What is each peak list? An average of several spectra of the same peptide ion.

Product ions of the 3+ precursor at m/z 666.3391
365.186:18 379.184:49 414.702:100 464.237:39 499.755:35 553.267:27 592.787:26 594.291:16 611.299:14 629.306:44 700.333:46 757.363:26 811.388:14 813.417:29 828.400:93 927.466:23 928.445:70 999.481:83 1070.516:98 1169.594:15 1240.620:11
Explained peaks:
  553.27 y4
  700.33 y5 +F
  813.42 y6 +L
  928.45 y7 +D
  999.48 y8 +A
  1070.52 y9 +A
  1169.59 y10 +V
  1240.62 y11 +A
  629.31 b6
  757.36 b7 +Q
  379.18 b7^2+
  828.40 b8 +A
  414.70 b8^2+
  927.47 b9 +V
  464.24 b9^2+
  499.76 b10^2+ +A
  592.79 b12^2+ +AD
  611.30 b6-H2O
Possible sequences:
- HPHSGIQAVAADLFGYWK (prob. 0.99)
Modified residues: none
Theoretical neutral mass: 1995.9955 Da
Order taken from the database: H1-I6, G15-K18

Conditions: The sample was taken from Zea mays. The method of fragmentation was CID.